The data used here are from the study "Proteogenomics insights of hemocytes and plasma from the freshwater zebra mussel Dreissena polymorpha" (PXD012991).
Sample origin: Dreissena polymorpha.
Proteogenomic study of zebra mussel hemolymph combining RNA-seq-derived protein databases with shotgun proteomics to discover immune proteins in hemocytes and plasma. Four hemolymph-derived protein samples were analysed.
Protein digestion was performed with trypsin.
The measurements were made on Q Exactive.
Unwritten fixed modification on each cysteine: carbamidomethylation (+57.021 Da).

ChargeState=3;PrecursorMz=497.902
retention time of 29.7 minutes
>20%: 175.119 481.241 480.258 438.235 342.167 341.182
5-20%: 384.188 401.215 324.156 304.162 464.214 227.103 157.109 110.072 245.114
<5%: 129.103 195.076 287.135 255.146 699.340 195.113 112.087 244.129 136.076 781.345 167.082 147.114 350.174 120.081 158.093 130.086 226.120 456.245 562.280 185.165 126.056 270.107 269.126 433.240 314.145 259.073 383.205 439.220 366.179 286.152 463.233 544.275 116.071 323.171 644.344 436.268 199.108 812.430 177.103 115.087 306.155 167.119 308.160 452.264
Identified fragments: [(110.072, "Imm-H"), (120.081, "Imm-F"), (129.103, "y1-H2O"), (130.086, "y1-NH3"), (147.114, "y1"), (259.073, "b2-NH3"), (350.174, "y7++"), (433.240, "y5"), (544.275, "y11++"), (562.280, "y6"), (699.340, "y7"), (812.430, "y8")]
Likeliest peptide: QM(+15.99)EGFALHEGTGAK
ID confidence: 90%
Calculated monoisotopic mass: 1490.6824 Da; Explained intensity: 7%; Cleavages seen: 6 of 13; Observed mass: 1490.684 Da